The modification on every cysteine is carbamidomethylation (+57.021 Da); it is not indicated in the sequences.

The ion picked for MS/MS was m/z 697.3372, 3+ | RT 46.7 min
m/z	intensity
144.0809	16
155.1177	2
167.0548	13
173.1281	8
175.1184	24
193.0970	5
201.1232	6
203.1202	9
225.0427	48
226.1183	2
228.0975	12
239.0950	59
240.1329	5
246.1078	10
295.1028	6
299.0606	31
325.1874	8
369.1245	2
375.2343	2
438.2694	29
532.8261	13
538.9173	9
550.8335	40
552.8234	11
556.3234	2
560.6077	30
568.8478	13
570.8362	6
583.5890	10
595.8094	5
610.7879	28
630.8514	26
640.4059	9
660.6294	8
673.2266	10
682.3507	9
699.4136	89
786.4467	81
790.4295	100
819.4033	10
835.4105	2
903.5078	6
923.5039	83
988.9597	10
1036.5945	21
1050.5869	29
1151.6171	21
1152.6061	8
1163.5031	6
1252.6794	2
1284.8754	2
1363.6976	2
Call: ISGYCEQTDIHSPQVTVR, very strong
Elemental formula: C88H140N26O31S | Theoretical neutral mass: 2088.9899 Da | Mass error: -0.0 ppm | Share of listed intensity explained: 37% | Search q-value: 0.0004 | Order not fixed by the main ion series: G3-T8, P13-V15, T16-V17
Annotated peaks: 173.1281 [a2+]; 175.1184 [y1+]; 201.1232 [b2+]; 240.1329 [b3-H2O+]; 325.1874 [int. PQV]; 375.2343 [y3+]; 682.3507 [y12-NH3++]; 699.4136 [y6+]; 786.4467 [y7+]; 923.5039 [y8+]; 988.9597 [y17++]; 1036.5945 [y9+]; 1151.6171 [y10+]; 1363.6976 [y12-NH3+]

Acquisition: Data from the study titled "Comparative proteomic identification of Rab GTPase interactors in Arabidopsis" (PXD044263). The sample originates from Arabidopsis thaliana. Recorded for this sample: strain: Col-0; material: roots; treatment: naphthyl acetic acid; dose: 5 µM; time: 3 days after treatment (17 days growth); medium: 0.3x Murashige and Skoog, 1% sucrose, liquid; extract: anti-GFP co-immunoprecipitation of crosslinked microsomes. The digest was prepared with trypsin. The instrument used was Q Exactive.